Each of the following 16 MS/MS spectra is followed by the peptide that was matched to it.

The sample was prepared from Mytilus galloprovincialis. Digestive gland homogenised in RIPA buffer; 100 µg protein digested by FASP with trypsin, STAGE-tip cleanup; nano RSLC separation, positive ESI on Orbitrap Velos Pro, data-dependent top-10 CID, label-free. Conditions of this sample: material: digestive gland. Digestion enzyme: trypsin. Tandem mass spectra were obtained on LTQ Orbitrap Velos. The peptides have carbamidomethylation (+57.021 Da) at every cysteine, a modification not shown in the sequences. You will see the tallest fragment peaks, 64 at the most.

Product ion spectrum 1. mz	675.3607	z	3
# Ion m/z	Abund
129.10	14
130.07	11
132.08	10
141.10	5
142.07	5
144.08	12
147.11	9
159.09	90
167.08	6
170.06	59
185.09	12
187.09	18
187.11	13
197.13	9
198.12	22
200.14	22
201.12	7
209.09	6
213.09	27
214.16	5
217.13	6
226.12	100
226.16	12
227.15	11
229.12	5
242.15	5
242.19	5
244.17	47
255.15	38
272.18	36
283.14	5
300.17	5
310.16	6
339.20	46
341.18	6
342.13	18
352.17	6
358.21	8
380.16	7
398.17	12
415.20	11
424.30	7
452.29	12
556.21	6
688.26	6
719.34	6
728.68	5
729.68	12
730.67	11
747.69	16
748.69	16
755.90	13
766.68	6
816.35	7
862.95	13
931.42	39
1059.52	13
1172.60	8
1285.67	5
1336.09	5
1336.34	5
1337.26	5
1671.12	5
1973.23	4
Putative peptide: WLDVPQLIKPDEMTNPK, probability 99%
Modified residues: none
Backbone bonds with an ion: 11 of 16
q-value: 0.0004
Peak annotations: {"y_1": 147.11, "y_2": 244.17, "y_3": 358.21, "y_6": 719.34, "y_8": 931.42, "y_9": 1059.52, "y_10": 1172.60, "y_11": 1285.67, "y_13^2": 755.90, "y_15^2": 862.95, "b_2": 300.17, "b_3": 415.20, "y_1-H2O": 129.10, "y_2-H2O": 226.16, "y_3-NH3": 341.18, "y_7-H2O": 816.35, "a_2": 272.18, "int. PQL": 339.20, "int. PDE": 342.13, "int. PQLI": 452.29, "int. PDEMTN": 688.26, "W immonium": 159.09}

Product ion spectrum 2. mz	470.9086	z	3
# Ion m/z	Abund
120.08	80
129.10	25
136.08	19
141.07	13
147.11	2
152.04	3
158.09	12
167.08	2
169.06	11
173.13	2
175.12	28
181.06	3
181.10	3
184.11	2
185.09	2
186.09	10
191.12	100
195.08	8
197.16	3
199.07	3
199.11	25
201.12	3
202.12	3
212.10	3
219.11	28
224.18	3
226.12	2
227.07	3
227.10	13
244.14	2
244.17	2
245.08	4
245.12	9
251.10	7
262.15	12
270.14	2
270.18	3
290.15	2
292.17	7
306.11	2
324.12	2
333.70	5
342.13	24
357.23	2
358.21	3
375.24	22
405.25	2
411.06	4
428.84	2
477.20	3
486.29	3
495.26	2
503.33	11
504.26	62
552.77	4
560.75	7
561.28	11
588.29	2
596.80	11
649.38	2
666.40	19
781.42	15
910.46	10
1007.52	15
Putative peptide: AFANPEDYKLSR, probability 99%
Modified residues: none
Backbone bonds with an ion: 10 of 11
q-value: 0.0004
From protein: Microsomal glutathione S-transferase 1 (MGAL_10B073910, A0A8B6DP64)
Peak annotations: {"y_1": 175.12, "y_2": 262.15, "y_3": 375.24, "y_4": 503.33, "y_5": 666.40, "y_5^2": 333.70, "y_6": 781.42, "y_7": 910.46, "y_8": 1007.52, "y_8^2": 504.26, "y_9^2": 561.28, "y_10^2": 596.80, "b_2": 219.11, "b_3": 290.15, "y_1-NH3": 158.09, "y_2-H2O": 244.14, "y_2-NH3": 245.12, "y_3-H2O": 357.23, "y_3-NH3": 358.21, "y_8-H2O^2": 495.26, "y_9-NH3^2": 552.77, "y_10-NH3^2": 588.29, "a_2": 191.12, "int. LS-CO": 173.13, "int. NP-CO": 184.11, "int. AN": 186.09, "int. PE-CO": 199.11, "int. LS": 201.12, "int. NP": 212.10, "int. ED-H2O": 227.07, "int. PE": 227.10, "int. ED": 245.08, "int. YK": 292.17, "int. PED-H2O": 324.12, "int. PED": 342.13, "int. YKL": 405.25, "F immonium": 120.08, "Y immonium": 136.08}

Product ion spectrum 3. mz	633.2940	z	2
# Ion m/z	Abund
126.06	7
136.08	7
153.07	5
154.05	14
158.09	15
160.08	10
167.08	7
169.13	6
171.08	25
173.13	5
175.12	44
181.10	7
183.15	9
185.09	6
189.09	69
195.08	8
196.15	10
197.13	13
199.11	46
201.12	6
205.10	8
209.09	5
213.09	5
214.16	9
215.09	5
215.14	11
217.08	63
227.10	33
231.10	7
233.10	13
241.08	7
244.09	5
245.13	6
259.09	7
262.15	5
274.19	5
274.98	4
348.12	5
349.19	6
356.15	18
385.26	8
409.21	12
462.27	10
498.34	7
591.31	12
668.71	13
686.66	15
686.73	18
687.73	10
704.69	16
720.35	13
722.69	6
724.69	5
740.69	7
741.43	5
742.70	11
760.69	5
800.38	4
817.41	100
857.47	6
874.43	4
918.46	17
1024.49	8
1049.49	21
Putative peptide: SEMTPEELSSR, probability 99%
Modified residues: none
Backbone bonds with an ion: 9 of 10
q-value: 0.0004
From protein: Small nuclear ribonucleoprotein Sm D2 (AM593_03203, A0A3L5TV73)
Peak annotations: {"y_1": 175.12, "y_2": 262.15, "y_3": 349.19, "y_4": 462.27, "y_5": 591.31, "y_6": 720.35, "y_7": 817.41, "y_7^2": 409.21, "y_8": 918.46, "y_9": 1049.49, "b_2": 217.08, "b_3": 348.12, "y_1-NH3": 158.09, "y_2-NH3": 245.13, "y_7-NH3": 800.38, "a_2": 189.09, "int. LS-CO": 173.13, "int. TP-H2O": 181.10, "int. TP": 199.11, "int. LS": 201.12, "int. MT-CO": 205.10, "int. PE-H2O": 209.09, "int. MT-H2O": 215.09, "int. PE": 227.10, "int. EE-CO": 231.10, "int. MT": 233.10, "int. EE-H2O": 241.08, "int. EE": 259.09, "int. PEE": 356.15}

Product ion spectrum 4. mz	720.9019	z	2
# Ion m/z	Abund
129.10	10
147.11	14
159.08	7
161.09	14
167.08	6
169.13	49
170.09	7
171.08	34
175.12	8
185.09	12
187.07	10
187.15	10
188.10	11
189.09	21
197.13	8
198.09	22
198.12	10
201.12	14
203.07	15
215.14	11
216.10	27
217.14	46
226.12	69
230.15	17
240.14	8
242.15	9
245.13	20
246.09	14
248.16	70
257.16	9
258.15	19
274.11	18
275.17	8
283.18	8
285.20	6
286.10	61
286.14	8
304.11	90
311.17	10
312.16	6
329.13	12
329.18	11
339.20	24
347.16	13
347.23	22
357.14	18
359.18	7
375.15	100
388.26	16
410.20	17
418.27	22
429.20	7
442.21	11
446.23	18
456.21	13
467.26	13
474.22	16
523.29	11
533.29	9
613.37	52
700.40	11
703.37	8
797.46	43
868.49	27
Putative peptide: LMNTLAPSPQLQK, probability 99%
Modified residues: none
Backbone bonds with an ion: 9 of 12
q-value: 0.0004
From protein: Transgelin (MGAL_10B074503, A0A8B6CWL2)
Peak annotations: {"y_1": 147.11, "y_2": 275.17, "y_3": 388.26, "y_5": 613.37, "y_6": 700.40, "y_7": 797.46, "y_8": 868.49, "b_2": 245.13, "b_3": 359.18, "y_1-H2O": 129.10, "y_2-H2O": 257.16, "y_2-NH3": 258.15, "b_4-H2O": 442.21, "a_2": 217.14, "int. NTL-H2O": 311.17, "int. NTL": 329.18, "int. PQL": 339.20, "int. PSPQ": 410.20, "int. PQLQ": 467.26, "int. PSPQL": 523.29}

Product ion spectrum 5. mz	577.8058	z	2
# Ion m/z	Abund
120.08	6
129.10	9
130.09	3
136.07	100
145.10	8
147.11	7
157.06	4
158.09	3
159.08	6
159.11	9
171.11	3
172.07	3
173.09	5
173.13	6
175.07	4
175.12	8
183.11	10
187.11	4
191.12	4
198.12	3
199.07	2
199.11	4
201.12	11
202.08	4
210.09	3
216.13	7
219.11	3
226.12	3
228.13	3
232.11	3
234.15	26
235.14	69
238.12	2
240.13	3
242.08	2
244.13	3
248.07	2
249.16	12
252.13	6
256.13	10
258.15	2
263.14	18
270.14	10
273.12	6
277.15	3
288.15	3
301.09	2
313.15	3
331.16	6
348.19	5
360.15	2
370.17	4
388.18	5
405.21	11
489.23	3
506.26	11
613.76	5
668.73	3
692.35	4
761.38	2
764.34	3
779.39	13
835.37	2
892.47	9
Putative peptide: VYISSVTGNSK, probability 99%
Modified residues: none
Backbone bonds with an ion: 8 of 10
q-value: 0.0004
From protein: SH3 domain-binding glutamic acid-rich protein (MGAL_10B067948, A0A8B6E8T3)
Peak annotations: {"y_1": 147.11, "y_2": 234.15, "y_3": 348.19, "y_4": 405.21, "y_5": 506.26, "y_7": 692.35, "y_8": 779.39, "y_9": 892.47, "b_2": 263.14, "y_1-H2O": 129.10, "y_1-NH3": 130.09, "y_2-H2O": 216.13, "y_3-NH3": 331.16, "y_4-NH3": 388.18, "y_5-NH3": 489.23, "y_8-H2O": 761.38, "a_2": 235.14, "int. SS-H2O": 157.06, "int. TG": 159.08, "int. SV-CO": 159.11, "int. GN": 172.07, "int. IS-CO": 173.13, "int. SS": 175.07, "int. IS-H2O": 183.11, "int. SV": 187.11, "int. IS": 201.12, "int. NS": 202.08, "int. VTG-H2O": 240.13, "int. YI-CO": 249.16, "int. VTG": 258.15, "int. ISS-H2O": 270.14, "int. TGN": 273.12, "int. YI": 277.15, "int. ISS": 288.15, "int. TGNS": 360.15, "Y immonium": 136.07}

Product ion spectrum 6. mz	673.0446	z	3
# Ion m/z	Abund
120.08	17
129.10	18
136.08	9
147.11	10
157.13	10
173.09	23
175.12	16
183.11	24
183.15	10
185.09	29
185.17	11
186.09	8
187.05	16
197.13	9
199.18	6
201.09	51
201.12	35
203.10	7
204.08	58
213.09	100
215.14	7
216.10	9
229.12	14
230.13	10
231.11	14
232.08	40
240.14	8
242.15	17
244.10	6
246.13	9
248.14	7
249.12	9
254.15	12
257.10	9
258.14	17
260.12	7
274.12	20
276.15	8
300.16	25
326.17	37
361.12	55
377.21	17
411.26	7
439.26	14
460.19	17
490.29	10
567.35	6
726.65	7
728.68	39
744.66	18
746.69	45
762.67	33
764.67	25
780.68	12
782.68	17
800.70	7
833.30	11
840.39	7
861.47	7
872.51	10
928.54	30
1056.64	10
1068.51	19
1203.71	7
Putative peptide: ICAEVIQFKPDLIITEK, probability 90%
Modified residues: only the fixed ones
Backbone bonds with an ion: 7 of 16
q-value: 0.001
From protein: T-complex protein 1 subunit gamma (MGAL_10B045518, A0A8B6E7D7)
Peak annotations: {"y_1": 147.11, "y_3": 377.21, "y_4": 490.29, "y_8": 928.54, "y_9": 1056.64, "y_10": 1203.71, "y_15^2": 872.51, "b_2": 274.12, "y_1-H2O": 129.10, "y_2-H2O": 258.14, "a_2": 246.13, "F immonium": 120.08}

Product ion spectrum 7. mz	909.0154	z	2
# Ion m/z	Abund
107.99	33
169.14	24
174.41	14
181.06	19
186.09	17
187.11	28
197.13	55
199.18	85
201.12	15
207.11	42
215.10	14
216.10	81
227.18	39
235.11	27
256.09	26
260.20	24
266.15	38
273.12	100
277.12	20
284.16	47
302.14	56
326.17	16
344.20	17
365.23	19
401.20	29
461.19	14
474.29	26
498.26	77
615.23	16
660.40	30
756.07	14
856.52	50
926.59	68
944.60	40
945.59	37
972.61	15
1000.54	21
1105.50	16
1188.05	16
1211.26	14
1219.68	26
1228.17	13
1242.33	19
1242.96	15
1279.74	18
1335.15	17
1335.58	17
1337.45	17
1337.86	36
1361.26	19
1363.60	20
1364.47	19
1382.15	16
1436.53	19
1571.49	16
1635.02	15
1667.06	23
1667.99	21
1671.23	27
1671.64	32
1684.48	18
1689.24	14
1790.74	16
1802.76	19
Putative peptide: IISQGVSFEPVSVDVLK, probability 90%
Modified residues: none
Backbone bonds with an ion: 6 of 16
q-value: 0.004
From protein: Actin-interacting protein 1 (MGAL_10B076930, A0A8B6HDB4)
Peak annotations: {"y_2": 260.20, "y_4": 474.29, "y_6": 660.40, "y_8": 856.52, "y_11": 1219.68, "b_2": 227.18, "a_2": 199.18}

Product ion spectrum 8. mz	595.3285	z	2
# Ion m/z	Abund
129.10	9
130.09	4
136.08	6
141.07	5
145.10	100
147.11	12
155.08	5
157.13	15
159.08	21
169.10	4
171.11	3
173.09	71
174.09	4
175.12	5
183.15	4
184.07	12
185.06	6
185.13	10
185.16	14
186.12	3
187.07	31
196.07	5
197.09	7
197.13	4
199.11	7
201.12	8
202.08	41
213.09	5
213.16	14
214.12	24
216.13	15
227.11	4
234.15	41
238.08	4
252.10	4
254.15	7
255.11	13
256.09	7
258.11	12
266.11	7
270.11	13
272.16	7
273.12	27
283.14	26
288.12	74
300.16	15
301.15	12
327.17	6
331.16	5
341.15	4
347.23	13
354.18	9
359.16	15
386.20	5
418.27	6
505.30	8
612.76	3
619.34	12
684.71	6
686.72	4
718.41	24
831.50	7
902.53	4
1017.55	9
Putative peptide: TADAIVNSALSK, probability 99%
Modified residues: none
Backbone bonds with an ion: 10 of 11
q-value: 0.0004
From protein: protein disulfide-isomerase (MGAL_10B043772, A0A8B6FXU3)
Peak annotations: {"y_1": 147.11, "y_2": 234.15, "y_3": 347.23, "y_4": 418.27, "y_5": 505.30, "y_6": 619.34, "y_7": 718.41, "y_8": 831.50, "y_9": 902.53, "y_10": 1017.55, "b_2": 173.09, "b_3": 288.12, "b_4": 359.16, "y_1-H2O": 129.10, "y_1-NH3": 130.09, "y_2-H2O": 216.13, "b_2-H2O": 155.08, "b_3-H2O": 270.11, "b_4-H2O": 341.15, "a_2": 145.10, "a_4": 331.16, "int. SA-H2O": 141.07, "int. AI-CO": 157.13, "int. SA": 159.08, "int. NS-CO": 174.09, "int. NS-H2O": 184.07, "int. AI": 185.13, "int. IV-CO": 185.16, "int. VN-CO": 186.12, "int. AD": 187.07, "int. LS": 201.12, "int. NS": 202.08, "int. IV": 213.16, "int. VN": 214.12, "int. SAL-H2O": 254.15, "int. NSA-H2O": 255.11, "int. ADA": 258.11, "int. SAL": 272.16, "int. NSA": 273.12, "int. VNS-H2O": 283.14, "int. DAI": 300.16, "int. VNS": 301.15, "int. NSAL": 386.20}

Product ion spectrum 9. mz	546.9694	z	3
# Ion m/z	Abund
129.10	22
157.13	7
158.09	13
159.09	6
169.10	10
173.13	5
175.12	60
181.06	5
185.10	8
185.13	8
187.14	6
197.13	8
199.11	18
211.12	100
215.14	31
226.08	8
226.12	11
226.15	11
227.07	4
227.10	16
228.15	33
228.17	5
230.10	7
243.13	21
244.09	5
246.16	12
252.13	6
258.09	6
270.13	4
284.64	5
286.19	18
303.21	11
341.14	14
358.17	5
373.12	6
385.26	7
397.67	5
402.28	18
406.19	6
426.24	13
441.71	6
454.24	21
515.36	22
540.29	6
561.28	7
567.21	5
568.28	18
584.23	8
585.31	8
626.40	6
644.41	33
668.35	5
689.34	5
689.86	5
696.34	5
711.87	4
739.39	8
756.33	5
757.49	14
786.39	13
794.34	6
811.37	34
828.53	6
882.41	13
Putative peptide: ARPENQDALEIVKR, probability 99%
Modified residues: none
Backbone bonds with an ion: 11 of 13
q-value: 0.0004
From protein: Trifunctional enzyme subunit alpha, mitochondrial (MGAL_10B033388, A0A8B6CMG1)
Peak annotations: {"y_1": 175.12, "y_2": 303.21, "y_3": 402.28, "y_4": 515.36, "y_5": 644.41, "y_6": 757.49, "y_7": 828.53, "b_2": 228.15, "b_4": 454.24, "b_5": 568.28, "b_5^2": 284.64, "b_6": 696.34, "b_7": 811.37, "b_7^2": 406.19, "b_8": 882.41, "b_8^2": 441.71, "y_1-NH3": 158.09, "y_2-NH3": 286.19, "y_3-NH3": 385.26, "y_5-H2O": 626.40, "b_2-NH3": 211.12, "b_7-NH3": 794.34, "b_7-NH3^2": 397.67, "a_4": 426.24, "a_5": 540.29, "a_6": 668.35, "int. AL-CO": 157.13, "int. AL": 185.13, "int. PE-CO": 199.11, "int. LE-CO": 215.14, "int. EN-H2O": 226.08, "int. PE": 227.10, "int. VK": 228.17, "int. LE": 243.13, "int. EN": 244.09, "int. PEN": 341.14, "int. PENQD": 584.23}

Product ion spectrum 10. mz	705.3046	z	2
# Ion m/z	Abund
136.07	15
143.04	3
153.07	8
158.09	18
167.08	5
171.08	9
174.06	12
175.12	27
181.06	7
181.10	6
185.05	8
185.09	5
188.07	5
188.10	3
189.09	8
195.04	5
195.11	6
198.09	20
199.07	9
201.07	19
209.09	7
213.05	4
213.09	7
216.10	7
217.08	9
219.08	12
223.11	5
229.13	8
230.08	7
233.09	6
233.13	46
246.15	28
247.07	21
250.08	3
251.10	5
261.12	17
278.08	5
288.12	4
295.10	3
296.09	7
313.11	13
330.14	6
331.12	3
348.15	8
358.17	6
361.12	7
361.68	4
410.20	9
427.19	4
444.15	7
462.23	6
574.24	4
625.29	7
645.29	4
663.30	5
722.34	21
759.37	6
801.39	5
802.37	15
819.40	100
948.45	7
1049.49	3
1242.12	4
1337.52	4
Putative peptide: MDNTEPPYSEAR, probability 99%
Modified residues: none
Backbone bonds with an ion: 9 of 11
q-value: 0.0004
Peak annotations: {"y_1": 175.12, "y_2": 246.15, "y_4": 462.23, "y_5": 625.29, "y_6": 722.34, "y_6^2": 361.68, "y_7": 819.40, "y_7^2": 410.20, "y_8": 948.45, "y_9": 1049.49, "b_2": 247.07, "b_3": 361.12, "y_1-NH3": 158.09, "y_2-NH3": 229.13, "y_3-NH3": 358.17, "y_7-H2O": 801.39, "y_7-NH3": 802.37, "b_4-H2O": 444.15, "a_2": 219.08, "int. NT-CO": 188.10, "int. SE-CO": 189.09, "int. PP": 195.11, "int. NT-H2O": 198.09, "int. SE-H2O": 199.07, "int. NT": 216.10, "int. SE": 217.08, "int. YS-CO": 223.11, "int. DN": 230.08, "int. YS-H2O": 233.09, "int. PY-CO": 233.13, "int. YS": 251.10, "int. PY": 261.12, "int. SEA": 288.12, "int. DNT-H2O": 313.11, "int. PYS-H2O": 330.14, "int. DNT": 331.12, "int. PYS": 348.15, "Y immonium": 136.07}

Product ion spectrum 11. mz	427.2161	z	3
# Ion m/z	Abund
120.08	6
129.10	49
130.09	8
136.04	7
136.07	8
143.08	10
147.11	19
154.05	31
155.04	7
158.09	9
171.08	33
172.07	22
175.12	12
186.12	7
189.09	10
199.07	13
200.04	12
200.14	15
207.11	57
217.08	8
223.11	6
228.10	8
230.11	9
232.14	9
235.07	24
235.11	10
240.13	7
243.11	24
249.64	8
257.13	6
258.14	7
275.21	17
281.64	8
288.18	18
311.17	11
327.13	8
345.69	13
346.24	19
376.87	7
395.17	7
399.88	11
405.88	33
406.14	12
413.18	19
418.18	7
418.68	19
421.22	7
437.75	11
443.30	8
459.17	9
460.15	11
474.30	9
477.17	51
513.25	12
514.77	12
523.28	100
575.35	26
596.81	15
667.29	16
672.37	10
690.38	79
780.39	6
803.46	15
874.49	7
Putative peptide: SM(ox)GNAIDTQAKK, probability 99%
Modified residues: oxidation on M2
Backbone bonds with an ion: 10 of 11
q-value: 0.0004
From protein: Malate dehydrogenase (MGAL_10B049307, Q3S892)
Peak annotations: {"y_1": 147.11, "y_2": 275.21, "y_3": 346.24, "y_4": 474.30, "y_5": 575.35, "y_5^2": 288.18, "y_6": 690.38, "y_6^2": 345.69, "y_7": 803.46, "y_8": 874.49, "y_8^2": 437.75, "y_10^2": 523.28, "y_11^2": 596.81, "b_2": 235.07, "b_4": 406.14, "b_5": 477.17, "y_1-H2O": 129.10, "y_1-NH3": 130.09, "y_6-H2O": 672.37, "y_10-NH3^2": 514.77, "b_2-CH4SO": 171.08, "b_3-CH4SO": 228.10, "b_5-CH4SO": 413.18, "b_5-H2O": 459.17, "b_5-NH3": 460.15, "precursor-CH4SO^3": 405.88, "int. GN": 172.07, "int. DT-CO": 189.09, "int. DT-H2O": 199.07, "int. AK": 200.14, "int. DT": 217.08, "int. TQ": 230.11, "int. GNA": 243.11}

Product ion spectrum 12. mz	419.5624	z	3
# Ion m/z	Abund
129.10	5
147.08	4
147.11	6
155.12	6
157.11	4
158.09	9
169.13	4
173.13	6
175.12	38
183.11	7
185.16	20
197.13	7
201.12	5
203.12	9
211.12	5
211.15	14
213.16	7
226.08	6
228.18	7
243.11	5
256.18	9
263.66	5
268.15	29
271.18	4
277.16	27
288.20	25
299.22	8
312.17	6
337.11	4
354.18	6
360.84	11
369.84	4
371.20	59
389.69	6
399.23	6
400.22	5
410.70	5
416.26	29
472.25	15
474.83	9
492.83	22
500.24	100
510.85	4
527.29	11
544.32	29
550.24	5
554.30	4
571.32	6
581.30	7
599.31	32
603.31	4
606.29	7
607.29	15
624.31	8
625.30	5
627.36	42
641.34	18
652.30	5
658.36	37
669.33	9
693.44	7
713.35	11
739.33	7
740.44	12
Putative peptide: RVDEVNQQLR, probability 99%
Modified residues: none
Backbone bonds with an ion: 8 of 9
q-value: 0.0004
From protein: Ribosome-binding protein 1 (MGAL_10B058790, A0A8B6CZE9)
Peak annotations: {"y_1": 175.12, "y_2": 288.20, "y_3": 416.26, "y_4": 544.32, "y_5": 658.36, "b_2": 256.18, "b_3": 371.20, "b_4": 500.24, "b_5": 599.31, "b_6": 713.35, "y_1-H2O": 157.11, "y_1-NH3": 158.09, "y_2-NH3": 271.18, "y_3-NH3": 399.23, "y_4-NH3": 527.29, "y_5-NH3": 641.34, "b_3-NH3": 354.18, "b_5-H2O": 581.30, "a_2": 228.18, "a_4": 472.25, "a_5": 571.32, "int. NQ": 243.11}

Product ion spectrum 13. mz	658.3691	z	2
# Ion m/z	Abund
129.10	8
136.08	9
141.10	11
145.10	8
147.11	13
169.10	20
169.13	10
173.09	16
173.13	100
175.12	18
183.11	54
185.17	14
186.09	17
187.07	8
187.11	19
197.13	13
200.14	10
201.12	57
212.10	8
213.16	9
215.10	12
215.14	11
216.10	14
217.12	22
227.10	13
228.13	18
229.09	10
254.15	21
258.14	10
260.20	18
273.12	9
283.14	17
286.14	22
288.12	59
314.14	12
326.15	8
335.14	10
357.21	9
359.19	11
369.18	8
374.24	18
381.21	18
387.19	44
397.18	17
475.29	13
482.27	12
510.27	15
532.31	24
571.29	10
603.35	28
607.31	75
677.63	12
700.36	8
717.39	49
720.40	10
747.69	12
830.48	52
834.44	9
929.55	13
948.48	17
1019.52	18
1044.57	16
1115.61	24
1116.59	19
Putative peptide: VTADVINAGTNLK, probability 99%
Modified residues: none
Backbone bonds with an ion: 11 of 12
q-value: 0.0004
From protein: D-3-phosphoglycerate dehydrogenase (MGAL_10B088434, A0A8B6CAF7)
Peak annotations: {"y_1": 147.11, "y_2": 260.20, "y_3": 374.24, "y_4": 475.29, "y_5": 532.31, "y_6": 603.35, "y_7": 717.39, "y_8": 830.48, "y_9": 929.55, "y_10": 1044.57, "y_11": 1115.61, "b_2": 201.12, "b_4": 387.19, "y_1-H2O": 129.10, "y_3-NH3": 357.21, "y_7-NH3": 700.36, "b_2-H2O": 183.11, "b_3-H2O": 254.15, "b_4-H2O": 369.18, "a_2": 173.13, "a_4": 359.19, "int. TA-CO": 145.10, "int. TA": 173.09, "int. VI-CO": 185.17, "int. NA": 186.09, "int. AD": 187.07, "int. DV-CO": 187.11, "int. IN-CO": 200.14, "int. VI": 213.16, "int. DV": 215.10, "int. TN": 216.10, "int. IN": 228.13, "int. GTN": 273.12, "int. ADV": 286.14, "int. TAD": 288.12}

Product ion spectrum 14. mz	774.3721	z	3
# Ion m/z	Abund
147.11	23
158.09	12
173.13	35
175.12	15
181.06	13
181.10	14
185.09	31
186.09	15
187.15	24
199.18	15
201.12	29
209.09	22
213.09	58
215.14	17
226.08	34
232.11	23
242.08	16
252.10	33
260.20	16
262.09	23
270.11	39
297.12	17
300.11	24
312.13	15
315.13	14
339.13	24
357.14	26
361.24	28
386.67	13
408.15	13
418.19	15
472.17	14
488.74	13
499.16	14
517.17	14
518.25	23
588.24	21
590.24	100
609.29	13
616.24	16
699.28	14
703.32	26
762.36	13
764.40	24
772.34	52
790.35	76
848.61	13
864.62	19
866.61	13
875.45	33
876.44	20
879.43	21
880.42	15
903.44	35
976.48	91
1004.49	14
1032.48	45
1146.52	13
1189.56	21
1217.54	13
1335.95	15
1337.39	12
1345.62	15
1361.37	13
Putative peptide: TCRGDISIENAQPDGSCVTLK, probability 99%
Modified residues: only the fixed ones
Backbone bonds with an ion: 15 of 20
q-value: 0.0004
From protein: Uncharacterized protein (MGAL_10B077567, A0A8B6HIW0)
Peak annotations: {"y_1": 147.11, "y_2": 260.20, "y_3": 361.24, "y_7": 764.40, "y_8": 879.43, "y_9": 976.48, "y_9^2": 488.74, "b_2": 262.09, "b_3": 418.19, "b_5": 590.24, "b_6": 703.32, "b_7": 790.35, "b_8": 903.44, "b_9": 1032.48, "b_10": 1146.52, "b_11^2": 609.29, "b_12": 1345.62, "b_7-H2O": 772.34, "b_7-H2O^2": 386.67, "a_8": 875.45, "a_9": 1004.49, "int. NA-CO": 158.09, "int. IS-CO": 173.13, "int. PD-CO": 185.09, "int. NA": 186.09, "int. TL-CO": 187.15, "int. IS": 201.12, "int. PD": 213.09, "int. TL": 215.14, "int. PDG": 270.11, "int. ENA-H2O": 297.12, "int. ENA": 315.13, "int. PDGS": 357.14, "int. PDGSC": 517.17, "int. PDGSCV": 616.24}

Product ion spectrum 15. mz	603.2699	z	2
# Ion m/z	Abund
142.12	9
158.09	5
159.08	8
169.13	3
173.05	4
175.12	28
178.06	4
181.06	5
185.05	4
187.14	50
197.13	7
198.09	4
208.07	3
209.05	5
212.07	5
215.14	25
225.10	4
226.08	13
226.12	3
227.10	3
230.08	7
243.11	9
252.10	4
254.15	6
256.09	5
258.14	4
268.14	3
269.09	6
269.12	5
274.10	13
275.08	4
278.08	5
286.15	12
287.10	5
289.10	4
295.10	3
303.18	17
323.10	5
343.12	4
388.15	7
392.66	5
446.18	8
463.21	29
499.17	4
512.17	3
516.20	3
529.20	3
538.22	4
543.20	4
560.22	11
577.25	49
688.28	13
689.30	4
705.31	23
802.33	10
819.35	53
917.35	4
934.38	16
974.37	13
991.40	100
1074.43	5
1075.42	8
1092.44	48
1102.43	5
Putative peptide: ITGDNQNCQR, probability 99%
Modified residues: only the fixed ones
Backbone bonds with an ion: 9 of 9
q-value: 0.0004
From protein: Far upstream element-binding protein (MGAL_10B027877, A0A8B6FWW3)
Peak annotations: {"y_1": 175.12, "y_2": 303.18, "y_3": 463.21, "y_4": 577.25, "y_5": 705.31, "y_6": 819.35, "y_7": 934.38, "y_8": 991.40, "y_9": 1092.44, "b_2": 215.14, "y_1-NH3": 158.09, "y_2-NH3": 286.15, "y_3-NH3": 446.18, "y_4-NH3": 560.22, "y_5-NH3": 688.28, "y_6-NH3": 802.33, "y_7-NH3": 917.35, "y_8-NH3": 974.37, "y_9-H2O": 1074.43, "y_9-NH3": 1075.42, "y_9-NH3^2": 538.22, "b_2-H2O": 197.13, "b_3-H2O": 254.15, "a_2": 187.14, "int. TG": 159.08, "int. GD": 173.05, "int. DN": 230.08, "int. NQ": 243.11, "int. TGD-H2O": 256.09, "int. TGD": 274.10, "int. NC": 275.08, "int. GDN": 287.10, "int. CQ": 289.10, "int. TGDN": 388.15}

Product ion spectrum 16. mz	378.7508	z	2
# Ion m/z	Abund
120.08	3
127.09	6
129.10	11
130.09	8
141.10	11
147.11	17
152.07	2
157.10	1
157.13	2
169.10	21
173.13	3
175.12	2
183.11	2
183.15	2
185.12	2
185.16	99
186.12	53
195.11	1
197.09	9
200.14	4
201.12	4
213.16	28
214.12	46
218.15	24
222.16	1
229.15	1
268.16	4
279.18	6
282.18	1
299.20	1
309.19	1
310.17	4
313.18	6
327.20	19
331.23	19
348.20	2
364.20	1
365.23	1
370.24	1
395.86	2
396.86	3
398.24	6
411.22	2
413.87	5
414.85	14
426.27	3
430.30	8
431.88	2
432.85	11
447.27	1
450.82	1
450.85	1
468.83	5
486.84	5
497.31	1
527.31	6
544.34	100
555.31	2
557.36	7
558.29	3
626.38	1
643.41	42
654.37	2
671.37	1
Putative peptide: LVNVLAK, probability 99%
Modified residues: none
Backbone bonds with an ion: 6 of 6
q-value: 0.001
Peak annotations: {"y_1": 147.11, "y_2": 218.15, "y_3": 331.23, "y_4": 430.30, "y_5": 544.34, "y_6": 643.41, "b_2": 213.16, "b_3": 327.20, "b_4": 426.27, "y_1-H2O": 129.10, "y_1-NH3": 130.09, "y_2-H2O": 200.14, "y_2-NH3": 201.12, "y_5-NH3": 527.31, "y_6-NH3": 626.38, "b_3-H2O": 309.19, "b_3-NH3": 310.17, "a_2": 185.16, "a_3": 299.20, "precursor-NH3^2": 370.24, "int. VN-CO": 186.12, "int. VN": 214.12, "int. VNV": 313.18, "int. NVLA": 398.24}